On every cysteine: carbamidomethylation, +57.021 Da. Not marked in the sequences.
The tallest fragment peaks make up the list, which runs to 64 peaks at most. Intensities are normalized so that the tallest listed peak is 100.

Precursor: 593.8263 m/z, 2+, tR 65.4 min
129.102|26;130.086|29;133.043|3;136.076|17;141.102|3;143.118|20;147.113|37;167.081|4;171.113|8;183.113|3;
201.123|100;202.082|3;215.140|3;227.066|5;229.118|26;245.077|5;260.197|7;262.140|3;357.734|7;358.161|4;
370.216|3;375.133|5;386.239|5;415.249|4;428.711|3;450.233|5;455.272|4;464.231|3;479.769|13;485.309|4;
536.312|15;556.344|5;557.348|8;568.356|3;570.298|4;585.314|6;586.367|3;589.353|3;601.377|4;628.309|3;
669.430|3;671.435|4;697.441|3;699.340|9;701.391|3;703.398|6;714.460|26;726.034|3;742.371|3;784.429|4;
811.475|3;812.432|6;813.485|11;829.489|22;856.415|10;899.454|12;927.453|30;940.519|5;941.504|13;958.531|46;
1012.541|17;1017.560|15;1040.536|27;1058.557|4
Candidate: DIEDLRNALK
Reliability: very strong
Mods: none
Explained intensity: 73%
Bonds covered: 9 of 9
Neutral mass: 1185.638 Da
Order not shown by the fragments: none
Ions assigned: a2 (201.123) | y8 (958.531) | y1 (147.113) | b8 (927.453) | y1-NH3 (130.086) | b9 (1040.536) | b2 (229.118) | y6 (714.460) | y1-H2O (129.102) | y7 (829.489) | a9 (1012.541) | y9(2+) (536.312) | y8(2+) (479.769) | y8-NH3 (941.504) | a8 (899.454) | b7 (856.415) | y2 (260.197) | y6(2+) (357.734) | p-NH3(2+) (585.314) | y8-H2O (940.519) | ED internal (245.077) | ED-H2O internal (227.066) | b3 (358.161) | LRNA internal (455.272) | y7(2+) (415.249) | y5 (601.377) | y6-NH3 (697.441) | b6 (742.371) | b7(2+) (428.711) | y7-H2O (811.475) | b8(2+) (464.231)

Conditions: Proteolytic enzyme: trypsin. Measured on Orbitrap Exploris 480 (HCD).